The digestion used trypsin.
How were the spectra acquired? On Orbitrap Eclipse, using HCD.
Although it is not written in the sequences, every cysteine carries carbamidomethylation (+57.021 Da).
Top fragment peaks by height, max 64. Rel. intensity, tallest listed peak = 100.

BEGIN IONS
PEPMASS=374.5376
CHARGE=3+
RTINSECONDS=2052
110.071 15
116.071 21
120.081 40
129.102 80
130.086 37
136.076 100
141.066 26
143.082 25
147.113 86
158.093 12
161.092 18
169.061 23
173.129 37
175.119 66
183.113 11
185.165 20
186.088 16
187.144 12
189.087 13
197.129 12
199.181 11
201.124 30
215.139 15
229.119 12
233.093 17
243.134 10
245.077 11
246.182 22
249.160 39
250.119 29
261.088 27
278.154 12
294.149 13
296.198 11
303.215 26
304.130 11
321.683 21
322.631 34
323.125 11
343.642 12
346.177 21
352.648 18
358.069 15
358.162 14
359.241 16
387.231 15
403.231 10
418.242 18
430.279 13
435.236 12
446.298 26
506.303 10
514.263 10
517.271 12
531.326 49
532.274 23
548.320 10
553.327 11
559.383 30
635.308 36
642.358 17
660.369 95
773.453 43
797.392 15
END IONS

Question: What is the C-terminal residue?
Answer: K = lysine.

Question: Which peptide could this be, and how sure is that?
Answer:
1. ANYLELDRK	99%

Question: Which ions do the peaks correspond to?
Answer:
- 136.076: immonium Y
- 660.369: y5
- 147.113: y1
- 129.102: y1-H2O
- 531.326: y4
- 773.453: y6
- 130.086: y1-NH3
- 303.215: y2
- 169.061: b2-NH3
- 321.683: y5-H2O²⁺
- 418.242: y3
- 642.358: y5-H2O
- 186.088: b2
- 387.231: y6²⁺
- 358.162: internal ELD
- 158.093: a2
- 517.271: y8-NH3²⁺
- 514.263: internal ELDR

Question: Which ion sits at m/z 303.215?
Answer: m/z 303.215 is assigned as y2, that is, the last 2 residues (RK), charge 1+.

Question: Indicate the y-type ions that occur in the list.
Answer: y1, y2, y3, y4, y5 and y6.

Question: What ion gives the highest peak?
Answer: Ion: immonium Y. m/z: 136.076. Corresponds to the immonium ion of tyrosine.

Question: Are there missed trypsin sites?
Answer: n = 1; after R8.